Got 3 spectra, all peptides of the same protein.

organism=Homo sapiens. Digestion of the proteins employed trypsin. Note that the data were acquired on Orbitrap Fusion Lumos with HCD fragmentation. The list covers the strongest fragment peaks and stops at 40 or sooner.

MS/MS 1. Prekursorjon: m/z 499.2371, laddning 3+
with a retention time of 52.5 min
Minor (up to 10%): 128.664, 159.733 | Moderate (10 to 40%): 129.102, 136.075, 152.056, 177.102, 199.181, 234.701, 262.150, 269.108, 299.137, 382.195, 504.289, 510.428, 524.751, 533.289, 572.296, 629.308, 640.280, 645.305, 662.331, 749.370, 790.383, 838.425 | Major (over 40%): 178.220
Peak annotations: 262.150 is y2+, 269.108 is b2+, 382.195 is b3+, 504.289 is y3+, 749.370 is y5+
Best hit: MHIFSMNMK[GG]SR
Posterior probability: 99%

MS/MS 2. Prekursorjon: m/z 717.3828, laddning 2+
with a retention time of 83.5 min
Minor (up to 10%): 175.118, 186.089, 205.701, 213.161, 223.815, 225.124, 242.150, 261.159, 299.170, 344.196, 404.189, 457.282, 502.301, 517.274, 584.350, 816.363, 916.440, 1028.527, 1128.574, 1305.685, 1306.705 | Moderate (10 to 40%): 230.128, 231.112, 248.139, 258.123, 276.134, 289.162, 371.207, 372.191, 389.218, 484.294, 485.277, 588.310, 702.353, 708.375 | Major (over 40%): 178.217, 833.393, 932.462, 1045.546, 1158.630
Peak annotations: 175.118 is y1+, 186.089 is int NA, 213.161 is int LV, 248.139 is a2+, 258.123 is b2-H2O+, 261.159 is int FI, 276.134 is b2+, 289.162 is y2+, 299.170 is int NAL, 371.207 is b3-H2O+, 372.191 is b3-NH3+, 389.218 is b3+, 404.189 is y3+, 457.282 is int ILVM, 484.294 is b4-H2O+, 485.277 is b4-NH3+, 502.301 is b4+, 517.274 is y4+, 584.350 is b5-NH3+, 588.310 is y5+, 702.353 is y6+, 708.375 is p-H2O++, 816.363 is y7-NH3+, 833.393 is y7+, 932.462 is y8+, 1028.527 is y9-NH3+, 1045.546 is y9+, 1128.574 is b10-NH3+, 1158.630 is y10+
Best hit: QFILVMNALDNR
Posterior probability: 99%

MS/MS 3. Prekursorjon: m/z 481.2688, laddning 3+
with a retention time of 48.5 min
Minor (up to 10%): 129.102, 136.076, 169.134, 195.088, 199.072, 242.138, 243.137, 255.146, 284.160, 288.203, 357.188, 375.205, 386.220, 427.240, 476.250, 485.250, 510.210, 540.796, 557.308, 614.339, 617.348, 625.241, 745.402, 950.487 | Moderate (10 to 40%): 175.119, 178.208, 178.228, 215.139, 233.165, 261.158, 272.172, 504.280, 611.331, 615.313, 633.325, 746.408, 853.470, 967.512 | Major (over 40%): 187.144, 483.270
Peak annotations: 175.119 is y1+, 187.144 is a2+, 215.139 is b2+, 242.138 is y4++, 255.146 is y2-NH3+, 272.172 is y2+, 357.188 is int NK[GG], 375.205 is int FLN, 386.220 is y3+, 427.240 is y6++, 483.270 is y4+, 485.250 is int NK[GG]Q, 540.796 is y8++, 611.331 is y5+, 614.339 is y9++, 617.348 is int FLNK[GG], 853.470 is y6+, 950.487 is y7-NH3+, 967.512 is y7+
Best hit: TIFLNK[GG]QPNPR
Posterior probability: 99%

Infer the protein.
SUMO-activating enzyme subunit 2 (UBA2, Q9UBT2).

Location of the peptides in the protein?
QFILVMNALDNR (108-119), MHIFSMNMKSR (363-373), TIFLNKQPNPR (415-425).

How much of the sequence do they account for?
Sequence coverage is 5% (34 of 640 residues).